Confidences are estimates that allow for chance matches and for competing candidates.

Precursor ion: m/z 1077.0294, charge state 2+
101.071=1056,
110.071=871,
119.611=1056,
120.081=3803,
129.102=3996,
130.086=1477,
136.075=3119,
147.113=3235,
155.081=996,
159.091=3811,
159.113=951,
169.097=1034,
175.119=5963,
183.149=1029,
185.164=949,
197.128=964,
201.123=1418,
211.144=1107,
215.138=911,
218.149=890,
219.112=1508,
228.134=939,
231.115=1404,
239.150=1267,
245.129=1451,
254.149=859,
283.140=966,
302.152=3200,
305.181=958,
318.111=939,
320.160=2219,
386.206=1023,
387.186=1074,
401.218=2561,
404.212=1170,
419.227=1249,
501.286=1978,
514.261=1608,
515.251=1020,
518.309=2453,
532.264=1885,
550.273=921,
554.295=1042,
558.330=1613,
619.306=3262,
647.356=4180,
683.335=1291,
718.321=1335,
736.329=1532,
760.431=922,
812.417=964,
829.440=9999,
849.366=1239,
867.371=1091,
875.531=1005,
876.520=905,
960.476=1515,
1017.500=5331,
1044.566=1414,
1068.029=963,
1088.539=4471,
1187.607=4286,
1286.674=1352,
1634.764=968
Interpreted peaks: 147.113 is y1 +K; 404.212 is y3 +QE; 619.306 is y5 +SQ; 829.440 is y7 +PL; 960.476 is y8 +M; 1017.500 is y9 +G; 1088.539 is y10 +A; 1187.607 is y11 +V; 1286.674 is y12 +V; 219.112 is b2 +AF; 320.160 is b3 +T; 419.227 is b4 +V; 550.273 is b5 +M; 736.329 is b7 +AD; 867.371 is b8 +M; 129.102 is y1-H2O; 130.086 is y1-NH3; 386.206 is y3-H2O; 387.186 is y3-NH3; 514.261 is y4-H2O; 812.417 is y7-NH3; 302.152 is b3-H2O; 401.218 is b4-H2O; 718.321 is b7-H2O; 849.366 is b8-H2O; 183.149 is int(PL-CO); 201.123 is int(TV); 211.144 is int(PL); 228.134 is int(VAG); 231.115 is int(VM); 318.111 is int(MAD); 554.295 is int(PLSQQ); 683.335 is int(PLSQQE); 101.071 is immonium Q; 120.081 is immonium F
Peptide: AFTVMADMVVAGMPLSQQEK (firm)
Mass error: +3.5 ppm | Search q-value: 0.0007 | Order taken from the database: A1-F2, A6-D7, P14-L15, S16-Q17, Q18-E19

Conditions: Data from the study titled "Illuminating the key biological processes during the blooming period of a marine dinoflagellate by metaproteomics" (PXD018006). Taxonomy: Prorocentrum donghaiense. Recorded for this sample: material: cells (field phytoplankton); setting: coastal sea, dinoflagellate bloom area; extract: tryptic peptides, high-pH reversed-phase fraction. Enzymatic digestion was performed using trypsin. Fragment spectra were generated by HCD and measured on Q Exactive HF.